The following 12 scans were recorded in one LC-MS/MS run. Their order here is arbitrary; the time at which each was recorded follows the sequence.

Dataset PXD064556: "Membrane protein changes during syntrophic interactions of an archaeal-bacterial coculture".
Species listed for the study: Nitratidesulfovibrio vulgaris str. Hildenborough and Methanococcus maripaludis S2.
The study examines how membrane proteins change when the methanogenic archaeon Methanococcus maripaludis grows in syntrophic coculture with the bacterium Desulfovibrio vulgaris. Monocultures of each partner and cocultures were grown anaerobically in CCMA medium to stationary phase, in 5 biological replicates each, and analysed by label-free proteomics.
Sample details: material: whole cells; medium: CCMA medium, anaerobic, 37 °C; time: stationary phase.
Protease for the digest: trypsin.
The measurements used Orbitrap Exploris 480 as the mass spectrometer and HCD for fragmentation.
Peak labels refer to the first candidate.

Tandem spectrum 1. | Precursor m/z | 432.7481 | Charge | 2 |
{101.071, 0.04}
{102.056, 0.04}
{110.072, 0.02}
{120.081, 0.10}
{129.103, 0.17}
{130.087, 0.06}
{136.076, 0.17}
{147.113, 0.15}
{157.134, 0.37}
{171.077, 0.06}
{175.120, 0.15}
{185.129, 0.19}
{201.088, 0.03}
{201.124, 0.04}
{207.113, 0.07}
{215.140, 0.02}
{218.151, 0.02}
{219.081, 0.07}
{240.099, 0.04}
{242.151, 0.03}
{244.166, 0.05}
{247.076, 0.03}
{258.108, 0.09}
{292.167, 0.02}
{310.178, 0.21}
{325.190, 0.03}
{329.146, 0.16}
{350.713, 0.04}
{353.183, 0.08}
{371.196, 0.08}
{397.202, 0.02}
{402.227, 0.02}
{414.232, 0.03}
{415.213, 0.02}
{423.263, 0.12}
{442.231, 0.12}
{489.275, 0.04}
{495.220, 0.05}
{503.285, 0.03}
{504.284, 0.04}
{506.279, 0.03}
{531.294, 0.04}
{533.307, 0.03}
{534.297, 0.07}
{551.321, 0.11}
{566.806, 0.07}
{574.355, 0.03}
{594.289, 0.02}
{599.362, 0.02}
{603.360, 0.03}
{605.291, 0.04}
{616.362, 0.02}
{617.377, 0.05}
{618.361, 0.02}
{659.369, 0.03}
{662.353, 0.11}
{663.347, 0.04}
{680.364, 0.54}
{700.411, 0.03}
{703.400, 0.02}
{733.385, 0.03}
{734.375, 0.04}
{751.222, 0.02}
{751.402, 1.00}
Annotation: 101.071 = Imm-Q, 102.056 = Imm-E, 129.103 = y1-H2O, 130.087 = y1-NH3, 136.076 = Imm-Y, 147.113 = y1, 157.134 = a2, 185.129 = b2, 201.088 = int. AE, 240.099 = int. EQ-H2O, 242.151 = int. QL, 258.108 = int. EQ, 292.167 = y2-H2O, 310.178 = y2, 329.146 = int. AEQ, 353.183 = int. EQL-H2O, 371.196 = int. EQL, 423.263 = y3, 442.231 = b4, 533.307 = y4-H2O, 534.297 = y4-NH3, 551.321 = y4, 662.353 = y5-H2O, 680.364 = y5, 733.385 = y6-H2O, 734.375 = y6-NH3, 751.402 = y6
Ranked matches:
  LAEQLYK - firm, 99%
RT (min): 15.9

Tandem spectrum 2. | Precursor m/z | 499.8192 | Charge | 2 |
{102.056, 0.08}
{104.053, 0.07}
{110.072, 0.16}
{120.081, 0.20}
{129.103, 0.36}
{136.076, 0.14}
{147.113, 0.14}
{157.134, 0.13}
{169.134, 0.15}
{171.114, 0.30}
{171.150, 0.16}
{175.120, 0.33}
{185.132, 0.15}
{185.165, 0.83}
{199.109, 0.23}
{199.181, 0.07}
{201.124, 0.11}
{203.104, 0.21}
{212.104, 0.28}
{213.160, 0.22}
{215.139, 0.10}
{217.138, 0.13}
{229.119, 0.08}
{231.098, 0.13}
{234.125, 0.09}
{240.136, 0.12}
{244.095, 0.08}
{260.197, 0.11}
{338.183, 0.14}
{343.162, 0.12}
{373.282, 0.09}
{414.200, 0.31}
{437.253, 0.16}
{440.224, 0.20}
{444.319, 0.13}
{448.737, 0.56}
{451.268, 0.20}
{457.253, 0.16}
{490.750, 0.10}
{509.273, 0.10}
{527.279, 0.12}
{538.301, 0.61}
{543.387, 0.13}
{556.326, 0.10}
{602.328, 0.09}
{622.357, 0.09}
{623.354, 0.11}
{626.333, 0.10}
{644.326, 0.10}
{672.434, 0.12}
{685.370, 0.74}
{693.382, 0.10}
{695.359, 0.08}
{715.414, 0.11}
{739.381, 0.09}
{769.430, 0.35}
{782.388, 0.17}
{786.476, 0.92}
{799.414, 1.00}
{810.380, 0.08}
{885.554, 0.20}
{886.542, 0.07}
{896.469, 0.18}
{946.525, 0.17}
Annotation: 102.056 = Imm-E, 129.103 = y1-H2O, 147.113 = y1, 185.165 = a2, 213.160 = b2, 260.197 = y2, 343.162 = int. VNE, 373.282 = y3, 414.200 = int. NEVA, 444.319 = y4, 543.387 = y5, 672.434 = y6, 786.476 = y7, 885.554 = y8
Ranked matches:
  LVNEVAILK - firm, 99%
Probable second peptide in the scan: TPNFSLYR, charge 2, m/z 499.26; its peaks: 175.120 = y1, 199.109 = b2, 338.183 = y2, 451.268 = y3, 538.301 = y4, 685.370 = y5, 799.414 = y6, 896.469 = y7
RT (min): 25.7

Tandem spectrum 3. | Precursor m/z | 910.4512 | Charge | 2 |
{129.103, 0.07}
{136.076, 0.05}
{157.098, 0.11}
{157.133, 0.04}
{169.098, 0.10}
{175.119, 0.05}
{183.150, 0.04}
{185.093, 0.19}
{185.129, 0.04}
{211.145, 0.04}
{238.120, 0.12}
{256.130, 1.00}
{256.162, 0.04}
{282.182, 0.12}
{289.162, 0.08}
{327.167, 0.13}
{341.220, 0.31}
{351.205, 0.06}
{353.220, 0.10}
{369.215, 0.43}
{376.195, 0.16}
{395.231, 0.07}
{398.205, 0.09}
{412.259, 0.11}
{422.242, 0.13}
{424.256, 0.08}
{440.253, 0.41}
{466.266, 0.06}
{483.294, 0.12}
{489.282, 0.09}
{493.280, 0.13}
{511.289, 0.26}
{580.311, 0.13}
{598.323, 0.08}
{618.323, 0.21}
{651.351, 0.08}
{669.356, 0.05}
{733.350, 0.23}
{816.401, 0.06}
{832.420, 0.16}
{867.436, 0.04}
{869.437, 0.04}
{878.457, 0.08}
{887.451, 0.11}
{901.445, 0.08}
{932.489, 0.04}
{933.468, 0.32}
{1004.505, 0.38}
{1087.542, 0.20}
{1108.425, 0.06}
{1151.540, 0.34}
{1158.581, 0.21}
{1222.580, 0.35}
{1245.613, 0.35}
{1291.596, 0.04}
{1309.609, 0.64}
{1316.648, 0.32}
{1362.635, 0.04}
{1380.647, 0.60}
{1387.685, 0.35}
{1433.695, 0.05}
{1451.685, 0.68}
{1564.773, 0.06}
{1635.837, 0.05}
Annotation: 157.098 = a2, 157.133 = int. AI-CO, 169.098 = int. PA, 175.119 = y1, 185.093 = b2, 185.129 = int. AI, 238.120 = b3-H2O, 256.130 = b3, 282.182 = int. PAI, 289.162 = y3, 341.220 = a4, 351.205 = b4-H2O, 353.220 = int. PAIA, 369.215 = b4, 376.195 = y4, 412.259 = a5, 422.242 = b5-H2O, 424.256 = int. PAIAA, 440.253 = b5, 483.294 = a6, 489.282 = y5, 493.280 = b6-H2O, 511.289 = b6, 580.311 = b7-H2O, 598.323 = b7, 618.323 = y6, 651.351 = b8-H2O, 669.356 = b8, 733.350 = y7, 816.401 = b9, 832.420 = y8, 878.457 = precursor-CH4SO++, 901.445 = precursor-H2O++, 933.468 = y9, 1004.505 = y10, 1087.542 = b12, 1151.540 = y11, 1158.581 = y12-CH4SO, 1222.580 = y12, 1245.613 = y13-CH4SO, 1291.596 = y13-H2O, 1309.609 = y13, 1316.648 = y14-CH4SO, 1362.635 = y14-H2O, 1380.647 = y14, 1387.685 = y15-CH4SO, 1451.685 = y15, 1564.773 = y16
Ranked matches:
  SPAIAASAM[Oxidation]ATVDELSGGR - firm, 99%
RT (min): 32.5

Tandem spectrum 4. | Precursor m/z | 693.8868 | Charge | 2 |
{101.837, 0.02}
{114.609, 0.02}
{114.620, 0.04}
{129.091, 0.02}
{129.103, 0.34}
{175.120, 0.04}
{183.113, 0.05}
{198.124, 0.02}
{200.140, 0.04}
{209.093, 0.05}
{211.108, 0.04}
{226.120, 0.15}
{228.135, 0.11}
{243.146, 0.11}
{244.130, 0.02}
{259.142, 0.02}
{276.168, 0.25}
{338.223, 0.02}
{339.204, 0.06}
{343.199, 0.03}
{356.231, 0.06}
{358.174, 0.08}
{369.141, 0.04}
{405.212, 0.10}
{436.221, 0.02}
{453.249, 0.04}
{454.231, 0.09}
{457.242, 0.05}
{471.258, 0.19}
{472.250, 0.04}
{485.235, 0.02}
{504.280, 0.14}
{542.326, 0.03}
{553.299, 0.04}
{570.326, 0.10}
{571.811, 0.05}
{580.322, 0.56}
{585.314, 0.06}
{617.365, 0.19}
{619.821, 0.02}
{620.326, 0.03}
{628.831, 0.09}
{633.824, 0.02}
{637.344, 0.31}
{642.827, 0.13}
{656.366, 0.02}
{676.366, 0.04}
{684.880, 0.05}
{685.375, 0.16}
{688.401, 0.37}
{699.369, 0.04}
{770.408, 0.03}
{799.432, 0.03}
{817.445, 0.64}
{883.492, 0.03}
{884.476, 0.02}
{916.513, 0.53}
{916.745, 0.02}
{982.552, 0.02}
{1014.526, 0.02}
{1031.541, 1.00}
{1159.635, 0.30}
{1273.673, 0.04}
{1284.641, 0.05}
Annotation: 175.120 = y1, 200.140 = a2, 211.108 = b2-NH3, 228.135 = b2, 243.146 = int. NK, 244.130 = int. KD, 259.142 = y2-NH3, 276.168 = y2, 338.223 = b3-H2O, 339.204 = b3-NH3, 343.199 = int. KDV, 356.231 = b3, 358.174 = int. NKD, 405.212 = y3, 453.249 = b4-H2O, 454.231 = b4-NH3, 457.242 = int. NKDV, 471.258 = b4, 504.280 = y4, 553.299 = b5-NH3, 570.326 = b5, 571.811 = y10-NH3++, 580.322 = y10++, 617.365 = y5, 628.831 = y11-NH3++, 637.344 = y11++, 684.880 = precursor-H2O++, 685.375 = precursor-NH3++, 688.401 = y6, 699.369 = b6, 770.408 = b7, 799.432 = y7-H2O, 817.445 = y7, 883.492 = b8, 916.513 = y8, 982.552 = b9, 1031.541 = y9, 1159.635 = y10, 1273.673 = y11
Ranked matches:
  INKDVEALVETR - firm, 99%
RT (min): 22.4

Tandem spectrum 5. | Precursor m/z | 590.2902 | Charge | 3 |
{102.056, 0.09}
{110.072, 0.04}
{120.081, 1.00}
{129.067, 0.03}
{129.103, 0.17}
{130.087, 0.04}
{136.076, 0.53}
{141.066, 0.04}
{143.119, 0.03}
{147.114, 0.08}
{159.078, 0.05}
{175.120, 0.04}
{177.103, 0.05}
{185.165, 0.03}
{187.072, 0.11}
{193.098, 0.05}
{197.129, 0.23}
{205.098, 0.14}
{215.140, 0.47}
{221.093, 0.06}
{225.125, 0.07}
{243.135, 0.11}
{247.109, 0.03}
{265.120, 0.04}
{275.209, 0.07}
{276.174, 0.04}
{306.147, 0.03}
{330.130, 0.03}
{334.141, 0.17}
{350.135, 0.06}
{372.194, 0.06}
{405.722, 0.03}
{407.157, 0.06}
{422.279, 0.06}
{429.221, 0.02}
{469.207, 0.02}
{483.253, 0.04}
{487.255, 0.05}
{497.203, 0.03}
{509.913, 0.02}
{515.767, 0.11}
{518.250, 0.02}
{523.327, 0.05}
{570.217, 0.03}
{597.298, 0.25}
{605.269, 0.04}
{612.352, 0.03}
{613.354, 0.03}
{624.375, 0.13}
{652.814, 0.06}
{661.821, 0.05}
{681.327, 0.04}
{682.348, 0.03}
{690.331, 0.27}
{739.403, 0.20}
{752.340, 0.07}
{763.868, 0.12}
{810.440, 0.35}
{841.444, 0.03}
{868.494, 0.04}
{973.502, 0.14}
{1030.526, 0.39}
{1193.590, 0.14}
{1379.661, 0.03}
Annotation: 102.056 = a1, 120.081 = Imm-F, 129.103 = y1-H2O, 130.087 = y1-NH3, 136.076 = Imm-Y, 147.114 = y1, 159.078 = int. GE-CO, 177.103 = int. FG-CO, 187.072 = int. GE, 193.098 = int. YG-CO, 205.098 = int. FG, 215.140 = a2, 221.093 = int. YG, 225.125 = b2-H2O, 243.135 = b2, 275.209 = y2, 276.174 = int. FK, 334.141 = int. FGE, 350.135 = int. GEY, 372.194 = b3-H2O, 405.722 = y7++, 407.157 = int. GEYG, 422.279 = y3, 487.255 = y8++, 497.203 = int. FGEY, 515.767 = y9++, 523.327 = y4, 597.298 = y10++, 624.375 = y5, 652.814 = y11-H2O++, 661.821 = y11++, 681.327 = y12-H2O++, 690.331 = y12++, 739.403 = y6, 763.868 = y13++, 810.440 = y7, 973.502 = y8, 1030.526 = y9, 1193.590 = y10, 1379.661 = y12
Ranked matches:
  ELFGEYGYADTTFKK - firm, 99%
RT (min): 28.4

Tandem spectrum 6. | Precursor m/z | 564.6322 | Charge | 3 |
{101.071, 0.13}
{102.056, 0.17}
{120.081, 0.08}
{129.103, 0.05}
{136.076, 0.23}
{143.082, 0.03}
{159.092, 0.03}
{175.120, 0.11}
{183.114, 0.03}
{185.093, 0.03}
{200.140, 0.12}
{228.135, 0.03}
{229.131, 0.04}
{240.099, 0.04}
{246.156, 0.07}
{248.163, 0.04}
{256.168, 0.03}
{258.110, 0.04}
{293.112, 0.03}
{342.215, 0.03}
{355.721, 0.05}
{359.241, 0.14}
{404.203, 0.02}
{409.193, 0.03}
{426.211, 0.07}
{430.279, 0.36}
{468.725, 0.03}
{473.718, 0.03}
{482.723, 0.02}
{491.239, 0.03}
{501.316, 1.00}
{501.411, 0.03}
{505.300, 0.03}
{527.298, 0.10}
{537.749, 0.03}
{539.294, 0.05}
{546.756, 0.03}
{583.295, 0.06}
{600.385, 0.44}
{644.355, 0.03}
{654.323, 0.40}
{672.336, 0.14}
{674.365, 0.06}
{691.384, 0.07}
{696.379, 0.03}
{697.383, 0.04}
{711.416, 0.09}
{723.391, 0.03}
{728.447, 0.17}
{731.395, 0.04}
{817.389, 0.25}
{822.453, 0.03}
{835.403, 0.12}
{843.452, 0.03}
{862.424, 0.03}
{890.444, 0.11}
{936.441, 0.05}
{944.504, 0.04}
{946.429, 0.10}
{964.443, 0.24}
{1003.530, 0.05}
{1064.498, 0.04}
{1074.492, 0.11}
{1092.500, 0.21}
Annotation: 101.071 = Imm-Q, 102.056 = a1, 136.076 = Imm-Y, 143.082 = int. AA, 175.120 = y1, 229.131 = y2-NH3, 240.099 = int. EQ-H2O, 246.156 = y2, 256.168 = int. AAL, 258.110 = int. EQ, 293.112 = int. YE, 342.215 = y3-NH3, 359.241 = y3, 409.193 = b7-H2O++, 426.211 = b4-H2O, 430.279 = y4, 473.718 = b8-H2O++, 482.723 = b8++, 501.316 = y5, 537.749 = b9-H2O++, 539.294 = b5-H2O, 546.756 = b9++, 600.385 = y6, 654.323 = b6-H2O, 672.336 = b6, 711.416 = y7-NH3, 728.447 = y7, 731.395 = y13++, 817.389 = b7-H2O, 835.403 = b7, 936.441 = a8, 946.429 = b8-H2O, 964.443 = b8, 1003.530 = y9-NH3, 1064.498 = a9, 1074.492 = b9-H2O, 1092.500 = b9
Ranked matches:
  ETGRIDYEQVAALAR - firm, 99%
Probable second peptide in the scan: NLGMDSETFIAEHAR, charge 3, m/z 564.27; its peaks: 228.135 = b2, 583.295 = y5, 696.379 = y6, 843.452 = y7, 944.504 = y8
RT (min): 27.4

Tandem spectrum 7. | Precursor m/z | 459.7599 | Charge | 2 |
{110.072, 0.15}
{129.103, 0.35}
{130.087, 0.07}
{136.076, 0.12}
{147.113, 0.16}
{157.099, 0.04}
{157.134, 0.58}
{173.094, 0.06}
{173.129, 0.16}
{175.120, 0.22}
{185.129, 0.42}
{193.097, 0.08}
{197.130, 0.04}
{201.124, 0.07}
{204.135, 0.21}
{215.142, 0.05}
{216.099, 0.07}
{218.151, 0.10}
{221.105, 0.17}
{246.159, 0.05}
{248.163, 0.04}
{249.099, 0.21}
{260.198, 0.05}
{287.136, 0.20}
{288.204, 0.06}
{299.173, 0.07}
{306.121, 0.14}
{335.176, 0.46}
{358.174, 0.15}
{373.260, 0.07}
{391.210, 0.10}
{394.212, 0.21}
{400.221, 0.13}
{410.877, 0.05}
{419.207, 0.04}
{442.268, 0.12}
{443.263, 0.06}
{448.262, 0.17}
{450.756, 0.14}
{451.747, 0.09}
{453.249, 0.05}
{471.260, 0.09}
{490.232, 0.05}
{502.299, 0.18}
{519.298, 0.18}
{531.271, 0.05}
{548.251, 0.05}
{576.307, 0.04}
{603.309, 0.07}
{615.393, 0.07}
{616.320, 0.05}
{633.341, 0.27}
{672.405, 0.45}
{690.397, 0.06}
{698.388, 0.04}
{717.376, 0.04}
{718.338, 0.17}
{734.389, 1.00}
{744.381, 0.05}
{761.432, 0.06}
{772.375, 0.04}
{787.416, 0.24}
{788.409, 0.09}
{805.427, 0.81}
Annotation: 129.103 = y1-H2O, 130.087 = y1-NH3, 147.113 = y1, 157.134 = a2, 173.094 = int. AT, 185.129 = b2, 204.135 = y2, 216.099 = int. TN, 287.136 = int. ATN, 299.173 = int. NAI, 335.176 = y3, 358.174 = int. ATNA, 394.212 = y8-H2O++, 400.221 = b4, 443.263 = a5, 448.262 = y4, 450.756 = precursor-H2O++, 453.249 = b5-H2O, 471.260 = b5, 519.298 = y5, 616.320 = y6-NH3, 633.341 = y6, 734.389 = y7, 787.416 = y8-H2O, 805.427 = y8
Ranked matches:
  IATNAIMGK - firm, 99%
RT (min): 16.0

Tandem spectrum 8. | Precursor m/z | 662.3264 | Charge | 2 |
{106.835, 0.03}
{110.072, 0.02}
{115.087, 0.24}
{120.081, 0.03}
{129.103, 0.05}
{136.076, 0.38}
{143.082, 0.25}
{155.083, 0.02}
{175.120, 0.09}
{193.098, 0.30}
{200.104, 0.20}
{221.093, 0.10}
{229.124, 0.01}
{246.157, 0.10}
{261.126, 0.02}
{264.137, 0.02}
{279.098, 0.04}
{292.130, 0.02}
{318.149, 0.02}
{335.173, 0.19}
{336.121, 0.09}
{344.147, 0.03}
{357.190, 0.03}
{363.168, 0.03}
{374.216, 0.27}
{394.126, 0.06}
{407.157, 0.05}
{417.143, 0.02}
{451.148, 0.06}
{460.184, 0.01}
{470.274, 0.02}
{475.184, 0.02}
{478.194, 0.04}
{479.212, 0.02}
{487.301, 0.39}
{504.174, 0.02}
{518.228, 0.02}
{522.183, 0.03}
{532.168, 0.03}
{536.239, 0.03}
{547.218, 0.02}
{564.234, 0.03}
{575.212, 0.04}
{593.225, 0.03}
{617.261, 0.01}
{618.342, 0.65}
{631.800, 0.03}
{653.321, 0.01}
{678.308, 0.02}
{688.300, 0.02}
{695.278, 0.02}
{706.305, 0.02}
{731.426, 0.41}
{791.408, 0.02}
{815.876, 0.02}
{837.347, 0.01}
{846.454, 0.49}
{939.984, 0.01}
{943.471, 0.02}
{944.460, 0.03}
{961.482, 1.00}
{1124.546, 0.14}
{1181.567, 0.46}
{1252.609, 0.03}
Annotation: 115.087 = a2, 136.076 = Imm-Y, 143.082 = b2, 175.120 = y1, 193.098 = int. GY-CO, 200.104 = b3, 221.093 = int. GY, 246.157 = y2, 279.098 = int. YD, 292.130 = int. AGY, 335.173 = a4, 336.121 = int. GYD, 344.147 = int. DDL, 357.190 = y3-NH3, 363.168 = b4, 374.216 = y3, 394.126 = int. YDD, 407.157 = int. AGYD, 451.148 = int. GYDD, 460.184 = b5-H2O, 470.274 = y4-NH3, 475.184 = int. DDLM, 478.194 = b5, 487.301 = y4, 575.212 = b6-H2O, 593.225 = b6, 618.342 = y5, 653.321 = precursor-H2O++, 678.308 = a7, 688.300 = b7-H2O, 706.305 = b7, 731.426 = y6, 837.347 = b8, 846.454 = y7, 943.471 = y8-H2O, 944.460 = y8-NH3, 961.482 = y8, 1124.546 = y9, 1181.567 = y10, 1252.609 = y11
Ranked matches:
  AAGYDDLMIQAR - firm, 99%
RT (min): 27.2

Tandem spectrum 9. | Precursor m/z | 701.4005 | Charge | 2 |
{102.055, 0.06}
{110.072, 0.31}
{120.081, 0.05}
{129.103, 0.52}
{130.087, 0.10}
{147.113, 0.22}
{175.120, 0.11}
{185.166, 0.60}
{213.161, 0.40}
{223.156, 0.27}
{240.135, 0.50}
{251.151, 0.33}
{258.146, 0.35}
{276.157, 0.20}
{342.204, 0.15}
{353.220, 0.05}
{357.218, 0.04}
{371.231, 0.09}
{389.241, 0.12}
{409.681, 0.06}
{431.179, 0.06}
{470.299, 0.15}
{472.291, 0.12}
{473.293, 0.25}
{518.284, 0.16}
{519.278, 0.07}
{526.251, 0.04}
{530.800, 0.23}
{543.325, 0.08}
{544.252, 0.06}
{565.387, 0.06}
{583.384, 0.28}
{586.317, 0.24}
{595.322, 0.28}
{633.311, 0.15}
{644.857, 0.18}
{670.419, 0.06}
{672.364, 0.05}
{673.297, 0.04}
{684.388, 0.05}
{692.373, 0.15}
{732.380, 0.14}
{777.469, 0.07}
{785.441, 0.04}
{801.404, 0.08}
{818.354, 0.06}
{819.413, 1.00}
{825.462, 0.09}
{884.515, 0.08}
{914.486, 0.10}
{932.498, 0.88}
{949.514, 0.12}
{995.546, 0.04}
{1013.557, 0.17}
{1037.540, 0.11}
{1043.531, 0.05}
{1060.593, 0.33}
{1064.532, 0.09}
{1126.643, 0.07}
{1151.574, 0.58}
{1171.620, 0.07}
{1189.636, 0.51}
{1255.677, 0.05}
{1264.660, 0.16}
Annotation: 102.055 = Imm-E, 129.103 = y1-H2O, 130.087 = y1-NH3, 147.113 = y1, 185.166 = a2, 213.161 = b2, 258.146 = y2-H2O, 276.157 = y2, 342.204 = b3, 371.231 = y3-H2O, 389.241 = y3, 431.179 = int. SVDE, 470.299 = b4, 518.284 = y4, 530.800 = y9++, 583.384 = b5, 586.317 = y10-H2O++, 595.322 = y10++, 633.311 = y5, 644.857 = y11++, 670.419 = b6, 732.380 = y6, 801.404 = y7-H2O, 819.413 = y7, 884.515 = b8, 914.486 = y8-H2O, 932.498 = y8, 995.546 = b9-H2O, 1013.557 = b9, 1060.593 = y9, 1126.643 = b10, 1171.620 = y10-H2O, 1189.636 = y10, 1255.677 = b11
Ranked matches:
  LVEKISVDEIEK - firm, 99%
Probable second peptide in the scan: HLSDGDIVLYNR, charge 2, m/z 701.36; its peaks: 175.120 = y1, 251.151 = b2, 777.469 = y6, 949.514 = y8, 1151.574 = y10, 1264.660 = y11
RT (min): 21.8

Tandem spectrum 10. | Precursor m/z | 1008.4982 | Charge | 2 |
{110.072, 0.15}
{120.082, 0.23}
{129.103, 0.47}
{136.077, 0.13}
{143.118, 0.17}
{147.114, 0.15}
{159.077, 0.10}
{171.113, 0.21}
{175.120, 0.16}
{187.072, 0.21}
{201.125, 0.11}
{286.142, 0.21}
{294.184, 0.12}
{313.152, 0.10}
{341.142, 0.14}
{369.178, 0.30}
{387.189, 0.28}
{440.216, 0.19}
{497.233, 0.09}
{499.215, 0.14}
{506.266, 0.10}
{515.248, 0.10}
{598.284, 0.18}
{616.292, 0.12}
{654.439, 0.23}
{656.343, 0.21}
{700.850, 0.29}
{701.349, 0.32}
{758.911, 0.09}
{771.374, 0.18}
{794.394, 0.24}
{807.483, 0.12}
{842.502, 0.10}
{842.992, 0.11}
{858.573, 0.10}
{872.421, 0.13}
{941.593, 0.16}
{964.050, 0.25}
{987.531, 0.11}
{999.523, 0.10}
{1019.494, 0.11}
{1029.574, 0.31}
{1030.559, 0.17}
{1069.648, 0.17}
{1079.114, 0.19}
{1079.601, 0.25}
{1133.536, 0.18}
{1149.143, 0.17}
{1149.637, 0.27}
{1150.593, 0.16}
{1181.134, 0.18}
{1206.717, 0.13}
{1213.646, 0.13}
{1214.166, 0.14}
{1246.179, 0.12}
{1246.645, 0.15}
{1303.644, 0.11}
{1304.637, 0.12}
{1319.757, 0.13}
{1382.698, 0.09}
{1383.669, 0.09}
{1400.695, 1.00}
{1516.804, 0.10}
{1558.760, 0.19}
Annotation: 120.082 = Imm-F, 129.103 = y1-H2O, 143.118 = int. AV-CO, 147.114 = y1, 159.077 = a2, 171.113 = int. AV, 187.072 = b2, 201.125 = y2-NH3, 286.142 = b3, 313.152 = int. GTPG, 369.178 = b4-H2O, 387.189 = b4, 440.216 = b5-H2O, 497.233 = b6-H2O, 515.248 = b6, 598.284 = b7-H2O, 616.292 = b7, 656.343 = y6, 700.850 = y13++, 701.349 = y13++ isotope, 771.374 = y7, 872.421 = y8, 1019.494 = y9, 1133.536 = y10, 1303.644 = y12, 1304.637 = y12 isotope, 1382.698 = y13-H2O, 1383.669 = y13-NH3, 1400.695 = y13, 1558.760 = y15
Ranked matches:
  DAVTAGTPGLNFTDFGSFAK - firm, 99%
RT (min): 41.1

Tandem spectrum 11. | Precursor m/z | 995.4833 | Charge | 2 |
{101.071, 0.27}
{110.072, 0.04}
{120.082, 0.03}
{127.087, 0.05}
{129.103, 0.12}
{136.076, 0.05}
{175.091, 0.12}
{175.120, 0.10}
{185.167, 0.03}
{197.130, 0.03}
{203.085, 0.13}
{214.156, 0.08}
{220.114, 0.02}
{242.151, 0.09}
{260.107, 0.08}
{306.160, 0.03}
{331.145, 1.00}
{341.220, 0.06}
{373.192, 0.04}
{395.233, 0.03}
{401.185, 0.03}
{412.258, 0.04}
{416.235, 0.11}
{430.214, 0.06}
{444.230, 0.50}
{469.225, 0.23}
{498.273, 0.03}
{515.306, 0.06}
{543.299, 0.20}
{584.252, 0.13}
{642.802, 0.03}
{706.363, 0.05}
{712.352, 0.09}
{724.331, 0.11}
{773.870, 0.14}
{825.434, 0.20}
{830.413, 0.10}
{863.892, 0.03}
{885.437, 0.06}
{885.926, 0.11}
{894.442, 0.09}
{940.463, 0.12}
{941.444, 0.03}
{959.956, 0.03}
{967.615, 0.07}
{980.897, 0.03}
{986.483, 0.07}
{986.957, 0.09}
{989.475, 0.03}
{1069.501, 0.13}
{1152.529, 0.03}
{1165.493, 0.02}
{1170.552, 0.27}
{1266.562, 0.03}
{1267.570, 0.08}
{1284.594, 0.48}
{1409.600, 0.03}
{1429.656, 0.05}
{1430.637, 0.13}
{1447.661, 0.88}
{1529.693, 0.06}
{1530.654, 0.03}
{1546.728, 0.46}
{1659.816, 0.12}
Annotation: 101.071 = Imm-Q, 136.076 = Imm-Y, 175.091 = a2, 175.120 = y1, 203.085 = b2, 214.156 = int. QI-CO, 242.151 = int. QI, 260.107 = int. MQ, 306.160 = y2, 331.145 = b3, 341.220 = int. QIV, 373.192 = int. MQI, 416.235 = a4, 444.230 = b4, 469.225 = y3, 515.306 = a5, 543.299 = b5, 584.252 = y4, 642.802 = y10++, 706.363 = b6, 712.352 = y5, 724.331 = y11++, 773.870 = y12++, 825.434 = y6, 830.413 = y13++, 885.437 = y14-H2O++, 885.926 = y14-NH3++, 894.442 = y14++, 940.463 = y7, 959.956 = y15++, 986.483 = precursor-H2O++, 986.957 = precursor-NH3++, 1069.501 = y8, 1152.529 = y9-H2O, 1170.552 = y9, 1267.570 = y10-NH3, 1284.594 = y10, 1429.656 = y11-H2O, 1430.637 = y11-NH3, 1447.661 = y11, 1529.693 = y12-NH3, 1546.728 = y12, 1659.816 = y13
Ranked matches:
  AMQIVYNTEDLKDYMR - firm, 99%
RT (min): 31.2

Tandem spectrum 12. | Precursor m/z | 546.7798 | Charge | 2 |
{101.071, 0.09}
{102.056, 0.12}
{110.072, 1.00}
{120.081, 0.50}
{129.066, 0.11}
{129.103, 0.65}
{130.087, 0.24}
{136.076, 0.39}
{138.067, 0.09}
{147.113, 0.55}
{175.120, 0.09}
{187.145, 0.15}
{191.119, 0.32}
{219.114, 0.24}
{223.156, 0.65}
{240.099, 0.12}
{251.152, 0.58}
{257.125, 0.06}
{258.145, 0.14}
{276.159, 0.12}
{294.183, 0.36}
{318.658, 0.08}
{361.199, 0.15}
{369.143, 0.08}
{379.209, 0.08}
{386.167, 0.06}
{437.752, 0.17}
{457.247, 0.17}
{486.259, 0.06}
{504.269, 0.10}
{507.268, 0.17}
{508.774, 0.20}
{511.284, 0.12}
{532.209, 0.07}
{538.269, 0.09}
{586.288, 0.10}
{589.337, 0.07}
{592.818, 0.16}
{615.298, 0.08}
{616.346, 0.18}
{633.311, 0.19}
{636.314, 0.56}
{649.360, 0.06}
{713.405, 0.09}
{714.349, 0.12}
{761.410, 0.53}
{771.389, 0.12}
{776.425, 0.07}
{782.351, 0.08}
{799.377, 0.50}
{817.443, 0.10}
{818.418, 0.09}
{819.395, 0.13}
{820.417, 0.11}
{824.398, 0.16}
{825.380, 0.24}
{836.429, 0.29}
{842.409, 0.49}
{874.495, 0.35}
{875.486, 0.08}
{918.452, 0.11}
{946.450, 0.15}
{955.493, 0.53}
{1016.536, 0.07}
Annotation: 101.071 = Imm-Q, 102.056 = Imm-E, 110.072 = Imm-H, 120.081 = Imm-F, 129.103 = y1-H2O, 130.087 = y1-NH3, 136.076 = Imm-Y, 147.113 = y1, 223.156 = a2, 251.152 = b2, 257.125 = int. QQ, 294.183 = y2, 318.658 = b5++, 361.199 = b3-H2O, 379.209 = b3, 386.167 = int. QQE, 457.247 = y3, 507.268 = b4, 538.269 = precursor-NH3++, 586.288 = y4, 636.314 = b5, 714.349 = y5, 782.351 = b6-NH3, 799.377 = b6, 824.398 = y6-H2O, 825.380 = y6-NH3, 842.409 = y6, 918.452 = a7, 946.450 = b7, 955.493 = y7
Ranked matches:
  HLQQEYFK - firm, 99%
RT (min): 13.9